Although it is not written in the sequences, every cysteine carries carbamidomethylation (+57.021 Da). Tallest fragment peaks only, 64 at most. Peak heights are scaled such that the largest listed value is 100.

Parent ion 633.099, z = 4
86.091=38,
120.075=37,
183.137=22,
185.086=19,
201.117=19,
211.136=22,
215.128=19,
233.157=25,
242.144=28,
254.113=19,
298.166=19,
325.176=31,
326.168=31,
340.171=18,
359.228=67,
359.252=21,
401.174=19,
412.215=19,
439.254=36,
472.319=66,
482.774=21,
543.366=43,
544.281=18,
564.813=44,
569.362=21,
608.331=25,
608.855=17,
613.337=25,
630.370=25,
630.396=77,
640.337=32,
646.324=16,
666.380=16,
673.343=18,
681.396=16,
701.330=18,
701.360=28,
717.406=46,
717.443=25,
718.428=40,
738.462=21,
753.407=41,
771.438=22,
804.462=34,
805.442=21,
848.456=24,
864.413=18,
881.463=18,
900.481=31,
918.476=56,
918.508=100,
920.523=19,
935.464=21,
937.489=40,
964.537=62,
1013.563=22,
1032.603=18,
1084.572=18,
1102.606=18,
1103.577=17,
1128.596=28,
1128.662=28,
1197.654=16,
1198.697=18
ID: QITIIDSPSFIVSPLNSSSALALR
Probability: 90%
PTMs: none
Monoisotopic mass: 2528.3850 Da
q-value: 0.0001
Species: Homo sapiens
Stretches of unproven order: Q1-I5, D6-S7, P8-V12, P14-L15, L21-R24
Fragment annotation: {"472.319": "y4", "543.366": "y5", "630.396": "y6", "804.462": "y8", "918.508": "y9", "564.813": "y11^2", "608.331": "y12^2", "569.362": "b5", "771.438": "b7", "900.481": "y9-H2O", "1013.563": "y10-H2O", "326.168": "b3-NH3", "439.254": "b4-NH3", "666.380": "b6-H2O", "753.407": "b7-H2O", "937.489": "b9-H2O", "1084.572": "b10-H2O", "1197.654": "b11-H2O"}

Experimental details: organism=Homo sapiens. The proteins had been digested by trypsin. Recorded on TripleTOF 5600.